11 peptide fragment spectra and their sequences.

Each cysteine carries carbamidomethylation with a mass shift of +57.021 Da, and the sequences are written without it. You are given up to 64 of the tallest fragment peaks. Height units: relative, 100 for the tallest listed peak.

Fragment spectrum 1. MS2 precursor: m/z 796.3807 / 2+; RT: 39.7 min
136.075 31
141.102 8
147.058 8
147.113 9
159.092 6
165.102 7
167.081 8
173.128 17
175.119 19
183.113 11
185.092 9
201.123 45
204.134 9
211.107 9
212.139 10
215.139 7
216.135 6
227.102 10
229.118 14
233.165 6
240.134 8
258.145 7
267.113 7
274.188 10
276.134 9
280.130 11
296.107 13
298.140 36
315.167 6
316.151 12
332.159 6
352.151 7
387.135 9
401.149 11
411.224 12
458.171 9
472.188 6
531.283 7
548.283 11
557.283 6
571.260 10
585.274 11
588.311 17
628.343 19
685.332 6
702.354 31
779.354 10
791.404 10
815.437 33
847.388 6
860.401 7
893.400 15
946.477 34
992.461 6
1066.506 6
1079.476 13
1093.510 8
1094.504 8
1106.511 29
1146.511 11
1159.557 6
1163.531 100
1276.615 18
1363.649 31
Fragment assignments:
| m/z | ion |
|---|---|
| 175.119 | y1 +R |
| 274.188 | y2 +V |
| 588.311 | y5 +GQE |
| 702.354 | y6 +N |
| 815.437 | y7 +L |
| 946.477 | y8 +M |
| 1106.511 | y9 +C |
| 1163.531 | y10 +G |
| 1276.615 | y11 +L |
| 1363.649 | y12 +S |
| 229.118 | b2 +EV |
| 316.151 | b3 +S |
| 685.332 | y6-NH3 |
| 1146.511 | y10-NH3 |
| 211.107 | b2-H2O |
| 298.140 | b3-H2O |
| 411.224 | b4-H2O |
| 201.123 | a2 |
| 240.134 | internal SLG-H2O |
| 258.145 | internal SLG |
Rank 1: EVSLGCMLNGQEVR
Confidence: very strong, 99%
Other contenders: -
Matched intensity: 54%; Bonds covered: 10 of 13; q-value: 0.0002; Protein: Beta-2-syntrophin (SNTB2, Q13425); Protein positions: 445-458

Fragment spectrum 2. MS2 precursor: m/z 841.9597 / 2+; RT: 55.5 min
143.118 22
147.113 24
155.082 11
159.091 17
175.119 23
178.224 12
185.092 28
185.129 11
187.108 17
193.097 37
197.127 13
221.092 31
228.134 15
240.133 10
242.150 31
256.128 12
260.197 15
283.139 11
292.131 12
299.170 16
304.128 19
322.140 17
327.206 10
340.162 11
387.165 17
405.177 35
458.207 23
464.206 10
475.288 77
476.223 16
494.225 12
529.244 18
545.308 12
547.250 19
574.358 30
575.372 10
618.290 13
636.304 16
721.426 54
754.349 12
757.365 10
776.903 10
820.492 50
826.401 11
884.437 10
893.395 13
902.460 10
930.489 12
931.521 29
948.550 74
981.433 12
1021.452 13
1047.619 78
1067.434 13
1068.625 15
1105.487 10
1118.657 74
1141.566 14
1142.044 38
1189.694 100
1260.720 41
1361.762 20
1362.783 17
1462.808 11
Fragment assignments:
| m/z | ion |
|---|---|
| 147.113 | y1 +K |
| 260.197 | y2 +L |
| 475.288 | y4 +SQ |
| 574.358 | y5 +V |
| 721.426 | y6 +F |
| 820.492 | y7 +V |
| 948.550 | y8 +Q |
| 1047.619 | y9 +V |
| 1118.657 | y10 +A |
| 1189.694 | y11 +A |
| 1260.720 | y12 +A |
| 221.092 | b2 +GY |
| 322.140 | b3 +T |
| 494.225 | b5 +TA |
| 636.304 | b7 +AA |
| 931.521 | y8-NH3 |
| 304.128 | b3-H2O |
| 405.177 | b4-H2O |
| 547.250 | b6-H2O |
| 618.290 | b7-H2O |
| 193.097 | a2 |
| 187.108 | internal VS |
| 228.134 | internal VQ |
| 242.150 | internal QL |
| 299.170 | internal AVQ |
| 327.206 | internal VQV |
Rank 1: GYTTAAAVQVFVSQLK
Confidence: very strong, 99%
Other contenders: -
Matched intensity: 63%; Bonds covered: 13 of 15; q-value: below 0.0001; Protein: Solute carrier family 26 member 6 (SLC26A6, Q9BXS9); Protein positions: 217-232

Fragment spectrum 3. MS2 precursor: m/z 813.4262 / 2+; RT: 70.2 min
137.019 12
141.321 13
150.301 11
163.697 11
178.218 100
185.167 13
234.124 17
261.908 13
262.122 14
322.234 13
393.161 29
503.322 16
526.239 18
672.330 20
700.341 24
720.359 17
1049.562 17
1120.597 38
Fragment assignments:
| m/z | ion |
|---|---|
| 503.322 | y5 |
| 1049.562 | y10 |
| 1120.597 | y11 +A |
| 262.122 | b2 +NF |
| 393.161 | b3 +M |
| 234.124 | a2 |
Rank 1: NFMLAFQAAESVGIK
Confidence: strong, 90%
Other contenders: -
Matched intensity: 33%; Bonds covered: 5 of 14; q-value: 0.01; Protein: Cytospin-A (SPECC1L, Q69YQ0); Protein positions: 1071-1085

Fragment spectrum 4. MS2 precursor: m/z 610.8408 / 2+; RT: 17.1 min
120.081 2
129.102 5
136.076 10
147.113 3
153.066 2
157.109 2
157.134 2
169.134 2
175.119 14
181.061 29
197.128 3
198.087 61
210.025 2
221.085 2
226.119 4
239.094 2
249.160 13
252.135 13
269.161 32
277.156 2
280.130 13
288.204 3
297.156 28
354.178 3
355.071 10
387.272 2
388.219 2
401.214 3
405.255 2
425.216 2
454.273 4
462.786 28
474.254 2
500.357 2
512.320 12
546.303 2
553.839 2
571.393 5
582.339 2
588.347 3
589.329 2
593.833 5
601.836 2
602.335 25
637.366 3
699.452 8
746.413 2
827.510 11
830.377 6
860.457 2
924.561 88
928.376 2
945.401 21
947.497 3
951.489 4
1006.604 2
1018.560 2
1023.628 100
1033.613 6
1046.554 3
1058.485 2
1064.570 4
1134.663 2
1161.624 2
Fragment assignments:
| m/z | ion |
|---|---|
| 175.119 | y1 +R |
| 951.489 | y8 |
| 1064.570 | y9 +I |
| 546.303 | b4 |
| 746.413 | b6 +TV |
| 860.457 | b7 +N |
| 947.497 | b8 +S |
| 474.254 | b8^2 |
| 1046.554 | b9 +V |
| 157.109 | y1-H2O |
| 601.836 | prec-H2O^2 |
| 602.335 | prec-NH3^2 |
| 120.081 | imm(F) |
Rank 1: RIFETVNSVR
Confidence: strong, 90%
Other contenders: -
Matched intensity: 11%; Bonds covered: 7 of 9; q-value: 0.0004; Protein: Serine/threonine-protein kinase N2 (PKN2, Q16513); Protein positions: 707-716

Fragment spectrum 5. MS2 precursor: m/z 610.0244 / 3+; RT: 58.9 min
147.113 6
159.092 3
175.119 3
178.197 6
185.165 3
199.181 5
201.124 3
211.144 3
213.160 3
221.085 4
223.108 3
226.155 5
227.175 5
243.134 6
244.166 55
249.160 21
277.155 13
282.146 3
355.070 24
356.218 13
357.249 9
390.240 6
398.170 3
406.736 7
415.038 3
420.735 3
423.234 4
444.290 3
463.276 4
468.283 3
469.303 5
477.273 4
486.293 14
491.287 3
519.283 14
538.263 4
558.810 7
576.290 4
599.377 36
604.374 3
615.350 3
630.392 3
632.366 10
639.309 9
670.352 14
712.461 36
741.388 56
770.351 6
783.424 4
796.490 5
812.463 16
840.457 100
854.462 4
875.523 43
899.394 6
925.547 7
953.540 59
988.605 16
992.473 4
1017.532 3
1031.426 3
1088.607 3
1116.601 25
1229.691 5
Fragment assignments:
| m/z | ion |
|---|---|
| 147.113 | y1 +K |
| 244.166 | y2 +P |
| 357.249 | y3 +I |
| 486.293 | y4 +E |
| 599.377 | y5 +L |
| 712.461 | y6 +L |
| 875.523 | y7 +Y |
| 988.605 | y8 +L |
| 670.352 | b6 |
| 741.388 | b7 +A |
| 840.457 | b8 +V |
| 420.735 | b8^2 |
| 953.540 | b9 +L |
| 477.273 | b9^2 |
| 1116.601 | b10 +Y |
| 558.810 | b10^2 |
| 1229.691 | b11 +L |
| 615.350 | b11^2 |
| 226.155 | y2-H2O |
| 468.283 | y4-H2O |
| 812.463 | a8 |
| 925.547 | a9 |
| 1088.607 | a10 |
| 185.165 | internal LV-CO |
| 199.181 | internal LL-CO |
| 211.144 | internal IP |
| 213.160 | internal LV |
| 227.175 | internal LL |
| 243.134 | internal LE |
| 249.160 | internal LY-CO |
| 277.155 | internal LY |
| 356.218 | internal LLE |
| 390.240 | internal LYL |
| 469.303 | internal LLEI |
| 519.283 | internal YLLE |
Rank 1: GLVREDAVLYLLEIPK
Confidence: very strong, 99%
Other contenders: -
Matched intensity: 81%; Bonds covered: 10 of 15; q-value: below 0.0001; Protein: Tight junction protein 2 (TJP2, Q9UDY2); Protein positions: 565-580

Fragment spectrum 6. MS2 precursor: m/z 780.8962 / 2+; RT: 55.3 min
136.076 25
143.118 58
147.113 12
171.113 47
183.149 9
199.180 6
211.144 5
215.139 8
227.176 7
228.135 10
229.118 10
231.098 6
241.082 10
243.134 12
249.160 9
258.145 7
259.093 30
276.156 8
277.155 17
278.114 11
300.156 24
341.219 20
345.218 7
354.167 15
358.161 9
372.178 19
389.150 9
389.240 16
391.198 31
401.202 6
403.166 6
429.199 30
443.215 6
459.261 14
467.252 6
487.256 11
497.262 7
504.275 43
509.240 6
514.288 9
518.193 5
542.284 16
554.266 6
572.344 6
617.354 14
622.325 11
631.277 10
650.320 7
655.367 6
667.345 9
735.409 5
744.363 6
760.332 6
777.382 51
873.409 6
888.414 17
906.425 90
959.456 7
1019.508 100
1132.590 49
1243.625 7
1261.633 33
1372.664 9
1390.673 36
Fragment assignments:
| m/z | ion |
|---|---|
| 147.113 | y1 +K |
| 276.156 | y2 +E |
| 389.240 | y3 +L |
| 617.354 | y5 +LD |
| 777.382 | y6 +C |
| 906.425 | y7 +E |
| 1019.508 | y8 +L |
| 1132.590 | y9 +L |
| 1261.633 | y10 +E |
| 1390.673 | y11 +E |
| 171.113 | b2 +AV |
| 300.156 | b3 +E |
| 429.199 | b4 +E |
| 542.284 | b5 +L |
| 655.367 | b6 +L |
| 258.145 | y2-H2O |
| 888.414 | y7-H2O |
| 1243.625 | y10-H2O |
| 1372.664 | y11-H2O |
| 143.118 | a2 |
| 401.202 | a4 |
| 514.288 | a5 |
| 199.180 | internal LL-CO |
| 215.139 | internal EL-CO |
| 227.176 | internal LL |
| 229.118 | internal VE |
| 231.098 | internal EE-CO |
| 241.082 | internal EE-H2O |
| 243.134 | internal EL |
| 259.093 | internal EE |
| 354.167 | internal EEL-H2O |
| 358.161 | internal VEE |
| 372.178 | internal EEL |
| 389.150 | internal CLD |
| 403.166 | internal LEC |
| 518.193 | internal ECLD |
Rank 1: AVEELLECLDLEK
Confidence: very strong, 99%
Other contenders: -
Matched intensity: 72%; Bonds covered: 10 of 12; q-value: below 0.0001; Protein: Unconventional myosin-XVIIIa (MYO18A, Q92614); Protein positions: 1148-1160

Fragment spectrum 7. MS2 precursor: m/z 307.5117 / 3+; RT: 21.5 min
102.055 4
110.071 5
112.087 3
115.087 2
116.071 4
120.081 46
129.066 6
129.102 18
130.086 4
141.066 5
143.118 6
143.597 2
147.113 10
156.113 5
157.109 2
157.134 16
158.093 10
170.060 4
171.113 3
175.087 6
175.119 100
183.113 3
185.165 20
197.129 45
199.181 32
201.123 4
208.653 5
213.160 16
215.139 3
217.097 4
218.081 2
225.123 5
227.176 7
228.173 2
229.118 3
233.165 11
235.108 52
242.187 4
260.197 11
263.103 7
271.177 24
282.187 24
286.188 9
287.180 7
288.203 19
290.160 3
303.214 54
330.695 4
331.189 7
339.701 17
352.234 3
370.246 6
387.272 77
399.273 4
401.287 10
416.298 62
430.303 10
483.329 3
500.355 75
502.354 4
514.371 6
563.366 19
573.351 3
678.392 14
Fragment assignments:
| m/z | ion |
|---|---|
| 175.119 | y1 +R |
| 303.214 | y2 +K |
| 416.298 | y3 +I |
| 208.653 | y3^2 |
| 563.366 | y4 +F |
| 282.187 | y4^2 |
| 678.392 | y5 +D |
| 339.701 | y5^2 |
| 157.109 | y1-H2O |
| 158.093 | y1-NH3 |
| 286.188 | y2-NH3 |
| 143.597 | y2-NH3^2 |
| 399.273 | y3-NH3 |
| 330.695 | y5-H2O^2 |
| 331.189 | y5-NH3^2 |
| 225.123 | b2-H2O |
| 102.055 | a1 |
| 215.139 | a2 |
| 201.123 | internal LD-CO |
| 229.118 | internal LD |
| 235.108 | internal DF-CO |
| 242.187 | internal IK |
| 263.103 | internal DF |
| 112.087 | imm(R-NH3) |
| 120.081 | imm(F) |
Rank 1: ELDFIKR
Confidence: very strong, 99%
Other contenders: -
Matched intensity: 48%; Bonds covered: 5 of 6; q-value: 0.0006; Protein: Neurabin-1 (PPP1R9A, Q9ULJ8); Protein positions: 778-784

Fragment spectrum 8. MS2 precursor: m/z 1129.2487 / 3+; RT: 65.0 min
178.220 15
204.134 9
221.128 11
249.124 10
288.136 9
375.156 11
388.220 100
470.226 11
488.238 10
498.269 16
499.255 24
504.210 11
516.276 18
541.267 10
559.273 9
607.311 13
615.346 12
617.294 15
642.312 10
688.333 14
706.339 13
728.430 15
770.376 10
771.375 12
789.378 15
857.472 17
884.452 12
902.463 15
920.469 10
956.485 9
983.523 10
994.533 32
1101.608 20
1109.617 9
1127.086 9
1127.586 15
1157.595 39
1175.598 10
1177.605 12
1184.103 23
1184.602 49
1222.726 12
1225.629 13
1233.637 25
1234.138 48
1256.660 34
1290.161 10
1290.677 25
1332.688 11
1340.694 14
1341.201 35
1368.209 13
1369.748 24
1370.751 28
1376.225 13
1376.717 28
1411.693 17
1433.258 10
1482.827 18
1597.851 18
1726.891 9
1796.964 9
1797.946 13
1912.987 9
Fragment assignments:
| m/z | ion |
|---|---|
| 204.134 | y2 +GK |
| 388.220 | y4 +PS |
| 516.276 | y5 +Q |
| 615.346 | y6 +V |
| 728.430 | y7 +L |
| 857.472 | y8 +E |
| 994.533 | y9 +H |
| 1157.595 | y10 +Y |
| 1256.660 | y11 +V |
| 1369.748 | y12 +I |
| 1482.827 | y13 +I |
| 1597.851 | y14 +D |
| 1796.964 | y16 +AQ |
| 956.485 | y17^2 +D |
| 1127.086 | y20^2 +NLN |
| 1184.103 | y21^2 +N |
| 1233.637 | y22^2 +V |
| 1290.161 | y23^2 +L |
| 1340.694 | y24^2 +T |
| 1376.225 | y25^2 +A |
| 249.124 | b2 +FT |
| 706.339 | b7 |
| 920.469 | b9 +TL |
| 498.269 | y5-H2O |
| 499.255 | y5-NH3 |
| 1175.598 | y21-NH3^2 |
| 288.136 | b3-H2O |
| 504.210 | b5-H2O |
| 617.294 | b6-H2O |
| 688.333 | b7-H2O |
| 789.378 | b8-H2O |
| 902.463 | b9-H2O |
| 221.128 | a2 |
| 1127.586 | y20^2+i |
| 1184.602 | y21^2+i |
| 1234.138 | y22^2+i |
| 1341.201 | y24^2+i |
| 1370.751 | y12+i |
| 1376.717 | y25^2+i |
Rank 1: FTGSELATLVNNLNDAQDIIVYHELVQPSGK
Confidence: very strong, 99%
Other contenders: -
Matched intensity: 73%; Bonds covered: 21 of 30; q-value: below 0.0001; Protein: Very low-density lipoprotein receptor (VLDLR, P98155); Protein positions: 673-703

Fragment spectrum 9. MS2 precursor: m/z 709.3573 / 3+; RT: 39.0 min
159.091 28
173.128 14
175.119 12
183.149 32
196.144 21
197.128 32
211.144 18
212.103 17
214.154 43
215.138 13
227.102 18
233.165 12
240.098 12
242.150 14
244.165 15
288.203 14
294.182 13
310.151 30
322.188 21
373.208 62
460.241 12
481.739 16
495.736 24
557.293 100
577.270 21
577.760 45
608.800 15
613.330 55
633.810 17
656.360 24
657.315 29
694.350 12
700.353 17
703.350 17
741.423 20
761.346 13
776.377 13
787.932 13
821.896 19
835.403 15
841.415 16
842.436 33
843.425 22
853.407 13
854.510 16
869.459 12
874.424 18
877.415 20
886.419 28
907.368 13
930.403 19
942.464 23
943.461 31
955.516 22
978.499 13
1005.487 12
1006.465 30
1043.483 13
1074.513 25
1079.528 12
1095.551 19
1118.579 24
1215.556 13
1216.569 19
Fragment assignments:
| m/z | ion |
|---|---|
| 373.208 | y3 +PEK |
| 460.241 | y4 +S |
| 557.293 | y5 +P |
| 656.360 | y6 +V |
| 842.436 | y7 +W |
| 955.516 | y8 +I |
| 1118.579 | y9 +Y |
| 700.353 | y12^2 +SGH |
| 821.896 | y14^2 +DQ |
| 886.419 | y15^2 +E |
| 242.150 | b2 +QI |
| 853.407 | b8-H2O |
| 495.736 | b9-H2O^2 |
| 577.270 | b10-H2O^2 |
| 577.760 | b10-NH3^2 |
| 633.810 | b11-H2O^2 |
| 776.377 | b13-H2O^2 |
| 214.154 | a2 |
| 703.350 | prec-H2O^3 |
| 197.128 | internal VP |
| 227.102 | internal PE |
| 159.091 | imm(W) |
Rank 1: QIIEDQSGHYIWVPSPEK
Confidence: very strong, 99%
Other contenders: -
Matched intensity: 45%; Bonds covered: 11 of 17; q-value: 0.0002; Protein: Disks large homolog 3 (DLG3, Q92796); Protein positions: 799-816

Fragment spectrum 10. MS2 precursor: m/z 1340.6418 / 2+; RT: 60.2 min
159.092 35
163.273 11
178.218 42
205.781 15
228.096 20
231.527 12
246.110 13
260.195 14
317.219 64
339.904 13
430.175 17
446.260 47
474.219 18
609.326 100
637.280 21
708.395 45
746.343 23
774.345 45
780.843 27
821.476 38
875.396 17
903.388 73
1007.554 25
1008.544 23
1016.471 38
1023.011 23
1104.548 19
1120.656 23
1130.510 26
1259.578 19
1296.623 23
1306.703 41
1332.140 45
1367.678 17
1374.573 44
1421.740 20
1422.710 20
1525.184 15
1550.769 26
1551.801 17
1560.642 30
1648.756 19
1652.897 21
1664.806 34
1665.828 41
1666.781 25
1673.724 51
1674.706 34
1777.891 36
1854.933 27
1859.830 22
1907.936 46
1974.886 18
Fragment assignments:
| m/z | ion |
|---|---|
| 260.195 | y2 +LK |
| 317.219 | y3 +G |
| 446.260 | y4 +E |
| 609.326 | y5 +Y |
| 708.395 | y6 +V |
| 821.476 | y7 +L |
| 1007.554 | y8 +W |
| 1120.656 | y9 +L |
| 1306.703 | y11 +GE |
| 1421.740 | y12 +D |
| 1550.769 | y13 +E |
| 1664.806 | y14 +N |
| 1777.891 | y15 +L |
| 246.110 | b3 +SSA |
| 474.219 | b5 +LD |
| 637.280 | b6 +Y |
| 774.345 | b7 +H |
| 903.388 | b8 +E |
| 1016.471 | b9 +L |
| 1130.510 | b10 +N |
| 1259.578 | b11 +E |
| 1374.573 | b12 +D |
| 1560.642 | b14 +GE |
| 1673.724 | b15 +L |
| 1859.830 | b16 +W |
| 228.096 | b3-H2O |
| 746.343 | a7 |
| 1332.140 | prec-NH3^2 |
| 159.092 | imm(W) |
Rank 1: SSALDYHELNEDGELWLVYEGLK
Confidence: very strong, 99%
Other contenders: -
Matched intensity: 66%; Bonds covered: 17 of 22; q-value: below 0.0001; Protein: Unconventional myosin-Va (MYO5A, Q9Y4I1); Protein positions: 1321-1343

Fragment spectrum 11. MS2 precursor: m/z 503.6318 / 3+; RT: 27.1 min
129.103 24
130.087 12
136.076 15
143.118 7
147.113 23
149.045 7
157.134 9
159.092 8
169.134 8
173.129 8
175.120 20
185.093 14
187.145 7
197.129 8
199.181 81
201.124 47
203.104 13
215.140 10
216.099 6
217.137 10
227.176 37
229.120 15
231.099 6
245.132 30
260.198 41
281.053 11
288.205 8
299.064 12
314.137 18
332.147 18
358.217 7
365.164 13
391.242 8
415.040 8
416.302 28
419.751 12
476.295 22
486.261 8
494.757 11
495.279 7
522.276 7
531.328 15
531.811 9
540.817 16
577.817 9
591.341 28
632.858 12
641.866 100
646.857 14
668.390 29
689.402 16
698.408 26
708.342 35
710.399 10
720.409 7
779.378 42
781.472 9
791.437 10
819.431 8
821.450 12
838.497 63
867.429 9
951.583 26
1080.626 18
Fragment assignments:
| m/z | ion |
|---|---|
| 147.113 | y1 +K |
| 416.302 | y3 +LR |
| 531.328 | y4 +D |
| 668.390 | y5 +H |
| 781.472 | y6 +L |
| 391.242 | y6^2 |
| 838.497 | y7 +G |
| 419.751 | y7^2 |
| 951.583 | y8 +I |
| 476.295 | y8^2 |
| 1080.626 | y9 +E |
| 540.817 | y9^2 |
| 591.341 | y10^2 +T |
| 641.866 | y11^2 +T |
| 698.408 | y12^2 +L |
| 227.176 | b2 +IL |
| 129.103 | y1-H2O |
| 130.087 | y1-NH3 |
| 531.811 | y9-H2O^2 |
| 632.858 | y11-H2O^2 |
| 689.402 | y12-H2O^2 |
| 199.181 | a2 |
| 185.093 | internal TT-H2O |
| 187.145 | internal LT-CO |
| 197.129 | internal LT-H2O |
| 201.124 | internal DL-CO |
| 203.104 | internal TT |
| 215.140 | internal LT |
| 229.120 | internal DL |
| 231.099 | internal TE |
| 314.137 | internal TTE-H2O |
| 332.147 | internal TTE |
Rank 1: ILTTEIGLHDLRK
Confidence: very strong, 99%
Other contenders: -
Matched intensity: 65%; Bonds covered: 11 of 12; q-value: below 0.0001; Protein: ATP-binding cassette sub-family C member 4 (ABCC4, O15439); Protein positions: 1103-1115

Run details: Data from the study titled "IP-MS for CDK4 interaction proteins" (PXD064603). This one is from Homo sapiens. Recorded for this sample: strain: HEK-293T; material: cells; genotype: Flag empty vector; treatment: anti-Flag immunoprecipitation; time: 48 h after transfection; extract: Flag M2-agarose pull-down, SDS-PAGE. The enzyme used for digestion was trypsin. Measured on Orbitrap Fusion Lumos (HCD).